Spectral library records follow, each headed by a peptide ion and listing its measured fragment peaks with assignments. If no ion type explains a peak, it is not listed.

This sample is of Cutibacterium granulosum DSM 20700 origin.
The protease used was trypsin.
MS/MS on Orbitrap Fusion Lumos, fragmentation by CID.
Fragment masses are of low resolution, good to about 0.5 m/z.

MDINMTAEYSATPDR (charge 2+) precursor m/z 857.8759
m/z 360.1 intensidad 8 b(3)
m/z 370.2 intensidad 5 y(3)-NH3
m/z 387.2 intensidad 100 y(3)
m/z 388.1 intensidad 8 y(3) 13C
m/z 474.2 intensidad 8 b(4)
m/z 488.3 intensidad 77 y(4)
m/z 489.2 intensidad 9 y(4) 13C
m/z 542.3 intensidad 6 y(5)-NH3
m/z 559.3 intensidad 31 y(5)
m/z 560.3 intensidad 8 y(5) 13C
m/z 577.3 intensidad 7 a(5)
m/z 588.3 intensidad 11 b(5)-NH3
m/z 605.3 intensidad 16 b(5)
m/z 646.3 intensidad 71 y(6)
m/z 647.4 intensidad 7 y(6) 13C
m/z 688.5 intensidad 18 b(6)-H2O
m/z 706.3 intensidad 14 b(6)
m/z 759.4 intensidad 14 b(7)-H2O
m/z 760.4 intensidad 17 b(7)-NH3
m/z 777.3 intensidad 16 b(7)
m/z 791.4 intensidad 6 y(7)-H2O
m/z 809.4 intensidad 54 y(7)
m/z 810.4 intensidad 13 y(7) 13C
m/z 848.9 intensidad 54 precursor-H2O++
m/z 889.4 intensidad 8 b(8)-NH3
m/z 906.4 intensidad 16 b(8)
m/z 938.5 intensidad 48 y(8)
m/z 939.5 intensidad 17 y(8) 13C
m/z 1009.5 intensidad 49 y(9)
m/z 1010.5 intensidad 13 y(9) 13C
m/z 1051.5 intensidad 13 b(9)-H2O
m/z 1069.5 intensidad 37 b(9)
m/z 1070.5 intensidad 7 b(9) 13C
m/z 1110.6 intensidad 81 y(10)
m/z 1111.6 intensidad 19 y(10) 13C
m/z 1138.5 intensidad 4 b(10)-H2O
m/z 1139.6 intensidad 16 b(10)-NH3
m/z 1156.5 intensidad 13 b(10)
m/z 1157.5 intensidad 6 b(10) 13C
m/z 1209.5 intensidad 18 b(11)-H2O
m/z 1227.6 intensidad 29 b(11)
m/z 1228.6 intensidad 6 b(11) 13C
m/z 1241.6 intensidad 12 y(11)
m/z 1310.6 intensidad 20 b(12)-H2O
m/z 1311.8 intensidad 12 b(12)-H2O 13C
m/z 1328.7 intensidad 36 b(12)
m/z 1329.7 intensidad 12 b(12) 13C
m/z 1355.6 intensidad 19 y(12)
m/z 1356.7 intensidad 11 y(12) 13C
Assignment confidence: 99%